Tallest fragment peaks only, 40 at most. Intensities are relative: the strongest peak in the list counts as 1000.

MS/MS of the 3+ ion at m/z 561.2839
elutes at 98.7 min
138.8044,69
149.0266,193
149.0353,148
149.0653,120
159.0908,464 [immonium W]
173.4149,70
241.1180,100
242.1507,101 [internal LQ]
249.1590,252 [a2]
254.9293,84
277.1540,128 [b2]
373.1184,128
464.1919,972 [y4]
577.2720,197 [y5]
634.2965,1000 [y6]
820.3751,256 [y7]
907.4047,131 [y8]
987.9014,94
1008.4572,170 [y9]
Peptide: YILQGVTSWGLGC[Carboxymethyl]AR
Posterior probability: 0.99
Modified residues: carboxymethylation on C13 | Calculated mass: 1680.8294 Da | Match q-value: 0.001 | Neutral mass: 1680.830 Da | Stretches of unproven order: Y1-I2, L3-V6, G12-R15

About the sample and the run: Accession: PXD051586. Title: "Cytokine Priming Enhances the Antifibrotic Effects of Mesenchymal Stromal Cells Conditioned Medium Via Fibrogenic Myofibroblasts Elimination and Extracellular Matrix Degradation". Source species: Homo sapiens. Experimental condition: strain: adipose-derived mesenchymal stromal cells; material: conditioned medium; treatment: none (resting); extract: proteins retained on 3 kDa filter. Digestion was done with trypsin. The experiment used Orbitrap Fusion as its mass spectrometer.